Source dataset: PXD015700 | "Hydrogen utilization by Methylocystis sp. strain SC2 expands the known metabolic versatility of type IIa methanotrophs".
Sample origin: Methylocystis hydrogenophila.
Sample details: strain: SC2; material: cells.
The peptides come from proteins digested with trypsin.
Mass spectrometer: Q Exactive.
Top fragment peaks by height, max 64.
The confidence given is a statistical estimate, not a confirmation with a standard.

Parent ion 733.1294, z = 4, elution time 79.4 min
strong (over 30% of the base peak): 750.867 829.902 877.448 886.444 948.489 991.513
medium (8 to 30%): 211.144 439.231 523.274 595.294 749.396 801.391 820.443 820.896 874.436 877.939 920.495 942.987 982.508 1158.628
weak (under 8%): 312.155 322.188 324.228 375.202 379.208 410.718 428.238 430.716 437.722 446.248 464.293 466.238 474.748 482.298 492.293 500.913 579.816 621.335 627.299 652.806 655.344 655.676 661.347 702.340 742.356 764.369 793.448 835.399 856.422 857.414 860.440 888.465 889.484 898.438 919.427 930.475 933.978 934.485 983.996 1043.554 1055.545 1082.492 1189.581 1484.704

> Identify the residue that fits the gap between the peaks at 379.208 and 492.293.
Here the gap is 113.085, a match for leucine or isoleucine (L/I) with its residue mass of 113.084.

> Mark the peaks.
[(446.248, "y3 +RDR"), (874.436, "y7"), (437.722, "y7++"), (1189.581, "y10 +SID"), (595.294, "y10++"), (652.806, "y11++ +D"), (702.340, "y12++ +V"), (750.867, "y13++ +P"), (500.913, "y13+++"), (801.391, "y14++ +T"), (829.902, "y15++ +G"), (886.444, "y16++ +L"), (942.987, "y17++ +I"), (991.513, "y18++ +P"), (661.347, "y18+++"), (1055.545, "y20++ +GA"), (322.188, "b3 +LAH"), (379.208, "b4 +G"), (492.293, "b5 +L"), (621.335, "b6 +E"), (749.396, "b7 +Q"), (375.202, "b7++"), (410.718, "b8++ +A"), (877.448, "b9 +G"), (439.231, "b9++"), (948.489, "b10 +A"), (474.748, "b10++"), (523.274, "b11++ +P"), (1158.628, "b12 +I"), (579.816, "b12++"), (428.238, "y3-H2O"), (856.422, "y7-H2O"), (857.414, "y7-NH3"), (742.356, "y13-NH3++"), (820.896, "y15-H2O++"), (877.939, "y16-NH3++"), (933.978, "y17-H2O++"), (982.508, "y18-H2O++"), (430.716, "b9-NH3++"), (930.475, "b10-H2O"), (466.238, "b10-NH3++"), (920.495, "a10"), (211.144, "int. PI"), (312.155, "int. PVD"), (324.228, "int. PIL"), (482.298, "int. PILGT"), (627.299, "int. PVDSID"), (934.485, "y17-H2O++ M+1")]

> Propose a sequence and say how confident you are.
LAHGLEQAGAPILGTPVDSIDLAEDRDR 99%

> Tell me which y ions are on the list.
y3, y7, y10, y11, y12, y13, y14, y15, y16, y17, y18 and y20.

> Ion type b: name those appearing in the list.
b3, b4, b5, b6, b7, b8, b9, b10, b11 and b12.

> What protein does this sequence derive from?
Carbamoyl phosphate synthase large chain (carB, A0A3G8M6W3, Methylocystis rosea), residues 665 to 692.

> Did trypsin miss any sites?
1, namely after R26.